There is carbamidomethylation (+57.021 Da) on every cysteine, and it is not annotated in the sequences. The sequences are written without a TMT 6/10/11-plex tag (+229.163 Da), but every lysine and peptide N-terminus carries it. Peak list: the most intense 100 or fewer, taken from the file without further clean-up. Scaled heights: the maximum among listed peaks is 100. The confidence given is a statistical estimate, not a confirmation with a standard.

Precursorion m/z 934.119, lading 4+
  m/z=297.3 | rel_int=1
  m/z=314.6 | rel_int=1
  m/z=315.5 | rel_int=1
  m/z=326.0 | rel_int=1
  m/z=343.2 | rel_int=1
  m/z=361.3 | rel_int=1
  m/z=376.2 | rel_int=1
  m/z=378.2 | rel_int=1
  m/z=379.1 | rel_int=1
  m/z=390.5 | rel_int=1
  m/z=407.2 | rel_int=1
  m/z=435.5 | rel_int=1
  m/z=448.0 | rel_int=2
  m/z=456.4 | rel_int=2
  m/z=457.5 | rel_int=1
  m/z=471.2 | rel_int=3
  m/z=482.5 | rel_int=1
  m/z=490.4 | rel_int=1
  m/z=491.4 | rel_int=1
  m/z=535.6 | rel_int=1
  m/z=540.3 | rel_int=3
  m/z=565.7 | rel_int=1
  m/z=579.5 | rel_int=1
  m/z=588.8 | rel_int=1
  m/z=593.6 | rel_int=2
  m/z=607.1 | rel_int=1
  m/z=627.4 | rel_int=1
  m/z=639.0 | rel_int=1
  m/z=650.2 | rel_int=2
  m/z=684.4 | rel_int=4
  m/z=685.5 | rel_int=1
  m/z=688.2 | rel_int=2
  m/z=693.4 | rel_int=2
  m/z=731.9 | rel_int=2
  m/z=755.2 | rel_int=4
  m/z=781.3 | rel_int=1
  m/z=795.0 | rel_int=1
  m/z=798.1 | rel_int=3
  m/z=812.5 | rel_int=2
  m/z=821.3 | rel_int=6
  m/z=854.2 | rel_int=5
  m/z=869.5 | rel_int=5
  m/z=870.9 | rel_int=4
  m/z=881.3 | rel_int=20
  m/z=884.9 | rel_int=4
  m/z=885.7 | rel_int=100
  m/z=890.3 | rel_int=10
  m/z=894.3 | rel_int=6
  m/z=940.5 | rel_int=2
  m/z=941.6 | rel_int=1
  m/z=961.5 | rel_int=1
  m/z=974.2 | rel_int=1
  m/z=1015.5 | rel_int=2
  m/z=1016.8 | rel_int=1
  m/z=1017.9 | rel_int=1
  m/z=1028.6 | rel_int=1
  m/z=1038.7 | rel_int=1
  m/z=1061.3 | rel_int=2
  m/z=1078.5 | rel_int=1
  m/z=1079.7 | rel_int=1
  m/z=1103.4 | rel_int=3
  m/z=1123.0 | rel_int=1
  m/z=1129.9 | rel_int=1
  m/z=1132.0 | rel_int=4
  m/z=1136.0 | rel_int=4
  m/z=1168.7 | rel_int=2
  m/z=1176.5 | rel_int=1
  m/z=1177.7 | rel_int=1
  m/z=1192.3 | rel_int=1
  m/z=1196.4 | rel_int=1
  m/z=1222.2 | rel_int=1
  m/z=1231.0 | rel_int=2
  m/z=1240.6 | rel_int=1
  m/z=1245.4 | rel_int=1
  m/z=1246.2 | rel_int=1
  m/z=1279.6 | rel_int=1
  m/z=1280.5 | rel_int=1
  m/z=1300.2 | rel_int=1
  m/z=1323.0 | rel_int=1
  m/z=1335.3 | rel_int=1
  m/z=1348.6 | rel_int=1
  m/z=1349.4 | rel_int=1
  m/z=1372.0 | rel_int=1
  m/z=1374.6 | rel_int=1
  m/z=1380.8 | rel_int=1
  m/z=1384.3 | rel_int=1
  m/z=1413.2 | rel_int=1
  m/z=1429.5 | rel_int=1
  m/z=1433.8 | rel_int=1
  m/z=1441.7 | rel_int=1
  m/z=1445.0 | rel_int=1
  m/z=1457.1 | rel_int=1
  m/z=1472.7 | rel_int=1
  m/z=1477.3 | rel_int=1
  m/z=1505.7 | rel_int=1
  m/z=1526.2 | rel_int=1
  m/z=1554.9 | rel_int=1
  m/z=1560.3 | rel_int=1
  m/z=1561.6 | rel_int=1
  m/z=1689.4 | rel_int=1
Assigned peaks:
684.4  y6+
812.5  y8+
869.5  y9+
881.3  y18++
1103.4  y22++
798.1  y24+++
593.6  b3+
448.0  b6++
1132.0  b19-H3PO4++
885.7  y26-H2O+++ or b13-H2O++
685.5  y6+ 13C
Leading candidate: LIHGEDS[Phospho]DS[Phospho]EGEEEGRGSSGCSEAGGAGHEEGR
Match confidence: about even
Alternative assignments: LIHGEDS[Phospho]DSEGEEEGRGSS[Phospho]GCSEAGGAGHEEGR (less likely); LIHGEDS[Phospho]DSEGEEEGRGS[Phospho]SGCSEAGGAGHEEGR (less likely); LIHGEDS[Phospho]DSEGEEEGRGSSGCS[Phospho]EAGGAGHEEGR (less likely)
Localization is not certain.
Neutral mass: 3732.447 Da

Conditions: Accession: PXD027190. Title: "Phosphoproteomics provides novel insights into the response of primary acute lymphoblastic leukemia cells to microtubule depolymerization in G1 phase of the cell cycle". The sample was sourced from Homo sapiens. RIPA lysis, FASP trypsin/LysC digestion, TMT10-plex labelling, TiO2 and Fe-NTA phosphopeptide enrichment, basic pH RP fractionation into 18 super-fractions, nanoLC C18, Orbitrap Fusion Lumos SPS-MS3. Recorded for this sample: strain: ALL-5 primary acute lymphoblastic leukemia cells; material: cells (G1 phase, elutriated); health: acute lymphoblastic leukemia; medium: Iscove's Modified Dulbecco's Medium with supplements; extract: phosphopeptide enriched (TiO2 and Fe-NTA). Protease: trypsin. Tandem mass spectra were obtained on Orbitrap Fusion Lumos. Expect fragment mass errors of up to 0.5 m/z.